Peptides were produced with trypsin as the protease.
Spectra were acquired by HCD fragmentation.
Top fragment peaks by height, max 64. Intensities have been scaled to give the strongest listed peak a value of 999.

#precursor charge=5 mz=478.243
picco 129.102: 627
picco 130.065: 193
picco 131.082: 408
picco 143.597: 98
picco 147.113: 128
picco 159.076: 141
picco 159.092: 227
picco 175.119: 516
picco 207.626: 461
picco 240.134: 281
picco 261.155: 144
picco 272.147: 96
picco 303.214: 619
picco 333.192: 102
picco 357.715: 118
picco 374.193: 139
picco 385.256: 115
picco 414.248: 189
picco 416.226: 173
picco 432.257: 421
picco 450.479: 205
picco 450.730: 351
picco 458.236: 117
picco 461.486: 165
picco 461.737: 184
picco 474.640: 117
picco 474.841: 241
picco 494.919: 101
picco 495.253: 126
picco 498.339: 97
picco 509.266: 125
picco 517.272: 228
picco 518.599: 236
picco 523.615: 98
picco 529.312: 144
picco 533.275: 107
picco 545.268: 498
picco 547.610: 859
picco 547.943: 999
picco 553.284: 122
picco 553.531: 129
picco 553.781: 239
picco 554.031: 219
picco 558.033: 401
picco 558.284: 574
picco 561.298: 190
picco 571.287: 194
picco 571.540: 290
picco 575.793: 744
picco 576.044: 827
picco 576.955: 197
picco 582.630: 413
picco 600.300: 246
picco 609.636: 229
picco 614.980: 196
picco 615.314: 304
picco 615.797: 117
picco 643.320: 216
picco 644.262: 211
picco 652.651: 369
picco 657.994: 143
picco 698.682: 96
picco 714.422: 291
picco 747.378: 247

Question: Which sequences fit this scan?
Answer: SATREPPYRVPRDDWEEKR
Reliability: very strong
Also possible: none

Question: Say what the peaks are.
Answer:
175.12,y1
303.21,y2
432.26,y3
561.30,y4
747.38,y5
374.19,y5++
615.80,y9++
582.63,y13+++
614.98,y14+++
657.99,y15+++
159.08,b2
416.23,b4
545.27,b5
509.27,b13+++
547.61,b14+++
609.64,b15+++
652.65,b16+++
143.60,y2-NH3++
414.25,y3-H2O
207.63,y3-H2O++
272.15,y4-H2O++
131.08,a2
517.27,a5
474.64,precursor-H2O^5
474.84,precursor-NH3^5
458.24,int ATRE
159.09,imm W
547.94,b14+++ 13C
615.31,y14+++ 13C

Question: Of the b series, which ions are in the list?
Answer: b2, b4, b5, b13, b14, b15 and b16.

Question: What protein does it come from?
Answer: Matrin-3 (MATR3, P43243), residues 164 to 182.

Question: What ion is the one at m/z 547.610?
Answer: It is b14+++ at m/z 547.610: the first 14 residues (SATREPPYRVPRDD), charge 3+.

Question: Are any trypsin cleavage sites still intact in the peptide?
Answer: No cut occurred after R4, R9, R12 and K18, so the count is 4.